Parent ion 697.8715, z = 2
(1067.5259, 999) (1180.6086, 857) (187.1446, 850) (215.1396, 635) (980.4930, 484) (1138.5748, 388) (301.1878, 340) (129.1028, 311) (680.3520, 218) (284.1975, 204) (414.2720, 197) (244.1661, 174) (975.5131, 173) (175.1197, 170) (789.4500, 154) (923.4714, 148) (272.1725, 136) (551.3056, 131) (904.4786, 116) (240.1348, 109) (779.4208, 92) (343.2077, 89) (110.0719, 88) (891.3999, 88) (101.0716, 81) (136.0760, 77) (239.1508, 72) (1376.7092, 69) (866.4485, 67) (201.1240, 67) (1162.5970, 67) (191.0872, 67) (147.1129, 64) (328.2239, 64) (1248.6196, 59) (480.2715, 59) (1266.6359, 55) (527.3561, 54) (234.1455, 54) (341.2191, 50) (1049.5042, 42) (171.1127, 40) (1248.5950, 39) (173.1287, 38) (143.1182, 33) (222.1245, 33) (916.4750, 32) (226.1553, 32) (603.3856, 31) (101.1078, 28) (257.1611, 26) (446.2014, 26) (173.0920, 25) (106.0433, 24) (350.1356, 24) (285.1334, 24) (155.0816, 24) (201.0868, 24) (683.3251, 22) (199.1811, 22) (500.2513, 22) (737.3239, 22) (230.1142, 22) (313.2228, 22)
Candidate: TILSGGSVEAHAPR
P(correct): 99%
Next best: none
PTMs: none | Matched intensity: 60% | Backbone bonds with an ion: 12 of 13 | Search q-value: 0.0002 | Source protein: Ribosomal protein uS12 methylthiotransferase RimO (rimO, A0ABY3YWY8) | Position in protein: 118-131 | Organism: Streptomyces rimosus | Neutral mass: 1393.728 Da | Order taken from the database: T1-I2
Fragment assignments: y1 (175.1197) | y2 (272.1725) | y3 (343.2077) | y4 (480.2715) | y5 (551.3056) | y6 (680.3520) | y7 (779.4208) | y8 (866.4485) | y9 (923.4714) | y10 (980.4930) | y11 (1067.5259) | y12 (1180.6086) | b2 (215.1396) | b3 (328.2239) | y12-H2O (1162.5970) | a2 (187.1446) | internal EA-CO (173.0920) | internal LS-CO (173.1287) | internal EA (201.0868) | internal LS (201.1240) | imm. H (110.0719)

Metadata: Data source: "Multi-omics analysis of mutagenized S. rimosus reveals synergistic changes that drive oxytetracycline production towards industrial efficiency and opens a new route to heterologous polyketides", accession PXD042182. Species sampled: Streptomyces rimosus subsp. rimosus. Conditions of this sample: material: cells. Protein cleavage by trypsin. Measurements were performed with Q Exactive HF as the instrument. Fragment m/z values are singly charged equivalents where a charge could be assigned, and as recorded otherwise.